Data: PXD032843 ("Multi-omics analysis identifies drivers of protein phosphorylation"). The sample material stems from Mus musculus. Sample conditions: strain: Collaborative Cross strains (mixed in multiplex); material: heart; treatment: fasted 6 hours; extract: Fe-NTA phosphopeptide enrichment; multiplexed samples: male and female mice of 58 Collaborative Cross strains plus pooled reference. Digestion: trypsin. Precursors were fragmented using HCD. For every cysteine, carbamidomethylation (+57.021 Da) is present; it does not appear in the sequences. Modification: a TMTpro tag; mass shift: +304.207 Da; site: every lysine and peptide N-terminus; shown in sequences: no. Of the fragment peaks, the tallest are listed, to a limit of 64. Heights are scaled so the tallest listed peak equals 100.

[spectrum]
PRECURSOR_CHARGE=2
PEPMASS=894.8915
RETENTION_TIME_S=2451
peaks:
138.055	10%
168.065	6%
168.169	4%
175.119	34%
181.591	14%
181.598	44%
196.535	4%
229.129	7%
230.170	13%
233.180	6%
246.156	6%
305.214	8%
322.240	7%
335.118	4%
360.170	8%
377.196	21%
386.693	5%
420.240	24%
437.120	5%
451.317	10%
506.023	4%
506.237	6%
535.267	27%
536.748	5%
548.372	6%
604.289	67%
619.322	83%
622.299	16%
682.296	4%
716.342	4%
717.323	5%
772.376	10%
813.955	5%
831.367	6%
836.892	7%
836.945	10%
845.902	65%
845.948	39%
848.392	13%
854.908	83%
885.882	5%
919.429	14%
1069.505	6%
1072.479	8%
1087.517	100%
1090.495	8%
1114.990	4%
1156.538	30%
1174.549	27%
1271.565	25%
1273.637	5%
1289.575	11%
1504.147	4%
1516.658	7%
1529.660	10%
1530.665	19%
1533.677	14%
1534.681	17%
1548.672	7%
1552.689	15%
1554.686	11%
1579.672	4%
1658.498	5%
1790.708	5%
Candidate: DDS[Phospho]PAANDLEMAR
Confidence in the match: almost certain
Alternatives: none found
Mods: phosphorylation on S3 | Molecular formula: C63[13C]7H115N18[15N]2O30PS | Precursor mass error: -2.1 ppm | Cleavages seen: 10 of 12 | Protein: Sp110 nuclear body protein (Sp110, Q8BVK9) | Protein positions: 224-236 | Taxon: Mus musculus
What each peak is:
| m/z | ion |
|---|---|
| 175.119 | y1+ |
| 229.129 | y2-NH3+ |
| 246.156 | y2+ |
| 305.214 | whole tag |
| 360.170 | y3-NH3+ |
| 377.196 | y3+ |
| 420.240 | b1+ |
| 506.237 | y4+ |
| 535.267 | b2+ |
| 604.289 | b3-H3PO4+ |
| 619.322 | y5+ |
| 716.342 | y6-H2O+ |
| 717.323 | y6-NH3+ |
| 772.376 | b5-H3PO4+ |
| 831.367 | y7-NH3+ |
| 845.902 | p-H3PO4++ |
| 848.392 | y7+ |
| 885.882 | p-H2O++ |
| 919.429 | y8+ |
| 1069.505 | y10-H2O+ |
| 1072.479 | b8-H3PO4+ |
| 1087.517 | y10+ |
| 1156.538 | y11-H3PO4+ |
| 1271.565 | y12-H3PO4+ |